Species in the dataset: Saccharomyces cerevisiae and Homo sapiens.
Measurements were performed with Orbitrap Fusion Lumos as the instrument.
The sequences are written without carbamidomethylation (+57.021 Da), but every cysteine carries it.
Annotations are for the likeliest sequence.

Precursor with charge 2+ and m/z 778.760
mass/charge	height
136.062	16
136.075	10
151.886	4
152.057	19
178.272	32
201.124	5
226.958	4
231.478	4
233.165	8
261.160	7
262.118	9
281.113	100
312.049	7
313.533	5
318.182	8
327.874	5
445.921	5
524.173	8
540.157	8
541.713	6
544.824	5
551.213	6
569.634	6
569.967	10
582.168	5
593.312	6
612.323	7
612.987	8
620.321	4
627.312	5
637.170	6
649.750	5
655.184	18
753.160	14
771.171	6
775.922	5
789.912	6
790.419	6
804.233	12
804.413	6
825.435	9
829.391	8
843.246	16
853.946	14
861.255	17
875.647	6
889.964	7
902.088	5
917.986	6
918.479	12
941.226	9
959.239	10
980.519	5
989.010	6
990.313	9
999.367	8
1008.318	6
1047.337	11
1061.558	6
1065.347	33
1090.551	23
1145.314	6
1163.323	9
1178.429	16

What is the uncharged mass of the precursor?
The m/z less the proton mass (1.00728), all multiplied by 2, is 1555.505 Da.

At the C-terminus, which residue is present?
D, aspartate.

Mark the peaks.
mz,ion
281.11,y2
771.17,b6
959.24,b8
1163.32,b10
753.16,b6-H2O
804.23,b7-H3PO4
861.26,b8-H3PO4
941.23,b8-H2O
1008.32,b9-H3PO4
1065.35,b10-H3PO4
1145.31,b10-H2O
1178.43,b11-H3PO4
262.12,GFG internal
318.18,FGL internal

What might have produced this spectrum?
EES(ph)DDDMGFGLFD [near certain, 99%]

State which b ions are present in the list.
b6, b8 and b10.